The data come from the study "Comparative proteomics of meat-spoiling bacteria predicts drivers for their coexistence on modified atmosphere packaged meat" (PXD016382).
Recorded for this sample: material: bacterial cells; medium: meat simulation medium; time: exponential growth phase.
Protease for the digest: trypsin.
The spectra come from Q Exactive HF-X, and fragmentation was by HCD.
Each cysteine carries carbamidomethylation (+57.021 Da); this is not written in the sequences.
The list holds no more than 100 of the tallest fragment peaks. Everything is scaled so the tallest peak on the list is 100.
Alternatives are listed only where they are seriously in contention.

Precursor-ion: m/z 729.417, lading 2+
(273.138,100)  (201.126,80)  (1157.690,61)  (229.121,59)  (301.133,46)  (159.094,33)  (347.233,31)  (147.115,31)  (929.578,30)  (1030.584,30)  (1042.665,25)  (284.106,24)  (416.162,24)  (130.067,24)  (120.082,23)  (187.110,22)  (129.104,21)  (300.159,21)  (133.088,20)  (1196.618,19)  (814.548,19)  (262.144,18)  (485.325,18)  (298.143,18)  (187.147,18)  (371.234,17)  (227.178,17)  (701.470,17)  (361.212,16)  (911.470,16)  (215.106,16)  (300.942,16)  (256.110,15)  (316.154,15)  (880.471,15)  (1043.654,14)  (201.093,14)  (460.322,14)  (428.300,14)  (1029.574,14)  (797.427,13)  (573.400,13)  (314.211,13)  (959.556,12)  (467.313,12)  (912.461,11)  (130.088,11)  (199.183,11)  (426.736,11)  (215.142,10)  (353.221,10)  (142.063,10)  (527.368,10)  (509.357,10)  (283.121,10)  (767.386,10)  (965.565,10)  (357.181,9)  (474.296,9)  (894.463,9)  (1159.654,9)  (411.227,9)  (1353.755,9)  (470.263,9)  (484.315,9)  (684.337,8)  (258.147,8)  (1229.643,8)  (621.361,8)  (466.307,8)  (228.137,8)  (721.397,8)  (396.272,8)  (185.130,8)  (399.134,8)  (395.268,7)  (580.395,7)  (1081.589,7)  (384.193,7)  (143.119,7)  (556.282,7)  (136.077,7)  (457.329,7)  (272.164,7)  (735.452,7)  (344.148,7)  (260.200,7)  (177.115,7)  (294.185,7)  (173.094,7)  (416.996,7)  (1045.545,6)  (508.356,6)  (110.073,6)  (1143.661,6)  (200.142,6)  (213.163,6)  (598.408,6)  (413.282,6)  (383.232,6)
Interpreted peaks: 147.115 y_1 +K, 260.200 y_2 +L, 347.233 y_3 +S, 460.322 y_4 +L, 573.400 y_5 +L, 701.470 y_6 +Q, 814.548 y_7 +I, 929.578 y_8 +D, 1042.665 y_9 +L, 1157.690 y_10 +D, 301.133 b_2 +NW, 416.162 b_3 +D, 129.104 y_1-H2O, 130.088 y_1-NH3, 283.121 b_2-H2O, 284.106 b_2-NH3, 399.134 b_3-NH3, 273.138 a_2, 314.211 LLS internal, 344.148 DLD internal, 357.181 DIQ internal, 470.263 LDIQ internal, 159.094 imm(W)
Ranking: {"NWDLDIQLLSLK": "confident, 99%"}
Calculated mass: 1456.7926 Da
Matched intensity: 36%
Cleavages seen: 10 of 11
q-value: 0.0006
Protein match: ABC transporter permease (RAK27_15625, A0AAW9K2I8)
Location: 148-159
Protein's organism: Carnobacterium maltaromaticum